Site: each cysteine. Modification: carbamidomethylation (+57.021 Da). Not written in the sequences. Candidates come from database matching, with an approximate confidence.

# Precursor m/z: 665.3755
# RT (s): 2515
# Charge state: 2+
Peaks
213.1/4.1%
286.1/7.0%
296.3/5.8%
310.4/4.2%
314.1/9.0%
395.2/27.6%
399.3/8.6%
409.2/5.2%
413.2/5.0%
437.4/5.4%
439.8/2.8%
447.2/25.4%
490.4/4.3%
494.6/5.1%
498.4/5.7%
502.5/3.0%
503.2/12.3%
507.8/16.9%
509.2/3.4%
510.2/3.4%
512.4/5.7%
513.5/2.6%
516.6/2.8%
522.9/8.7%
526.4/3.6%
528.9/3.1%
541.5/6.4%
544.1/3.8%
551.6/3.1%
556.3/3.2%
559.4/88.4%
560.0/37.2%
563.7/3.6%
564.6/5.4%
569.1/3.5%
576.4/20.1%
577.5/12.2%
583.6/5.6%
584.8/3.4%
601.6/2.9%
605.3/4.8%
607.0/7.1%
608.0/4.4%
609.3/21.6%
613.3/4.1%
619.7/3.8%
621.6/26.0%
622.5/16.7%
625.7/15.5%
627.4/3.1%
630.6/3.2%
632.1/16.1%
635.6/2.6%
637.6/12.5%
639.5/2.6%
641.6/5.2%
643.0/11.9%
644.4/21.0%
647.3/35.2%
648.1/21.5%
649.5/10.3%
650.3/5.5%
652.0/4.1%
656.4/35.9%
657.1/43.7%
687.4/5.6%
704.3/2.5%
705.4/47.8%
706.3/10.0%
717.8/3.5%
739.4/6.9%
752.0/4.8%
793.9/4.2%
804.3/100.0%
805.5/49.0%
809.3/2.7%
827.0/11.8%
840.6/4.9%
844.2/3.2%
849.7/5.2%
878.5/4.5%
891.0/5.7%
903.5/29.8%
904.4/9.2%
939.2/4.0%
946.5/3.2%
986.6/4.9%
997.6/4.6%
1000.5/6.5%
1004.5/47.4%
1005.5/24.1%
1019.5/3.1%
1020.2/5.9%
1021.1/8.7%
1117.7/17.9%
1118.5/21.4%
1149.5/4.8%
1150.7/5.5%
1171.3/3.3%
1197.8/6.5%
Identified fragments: 310.4 (y(2)); 447.2 (y(3)); 576.4 (y(4)); 705.4 (y(5)); 804.3 (y(6)); 903.5 (y(7)); 1004.5 (y(8)); 503.2 (y(8)^2); 1117.7 (y(9)); 559.4 (y(9)^2); 609.3 (y(10)^2); 213.1 (b(2)); 526.4 (b(5)); 625.7 (b(6)); 1149.5 (b(10)); 986.6 (y(8)-H2O); 409.2 (b(4)-H2O); 399.3 (a(4)); 656.4 (parent-H2O^2); 706.3 (y(5) 13C); 805.5 (y(6) 13C); 904.4 (y(7) 13C); 1005.5 (y(8) 13C)
Match: IVITVVEEHER(+6.02) 99%
Monoisotopic mass: 1328.7395 Da
Mass error: -2.3 ppm
Matched intensity: 49%
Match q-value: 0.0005
Neutral mass: 1328.736 Da
Stretches of unproven order: none

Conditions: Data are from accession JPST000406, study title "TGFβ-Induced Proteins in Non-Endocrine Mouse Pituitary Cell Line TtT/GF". The sample is from Mus musculus. Recorded for this sample: strain: TtT/GF; material: cultured cells; silac mix: vehicle (light) and TGFβ (heavy); fraction: fraction 5. Protease used: trypsin. Acquisition was done on LTQ Orbitrap. Fragment m/z values are accurate only to about 0.5.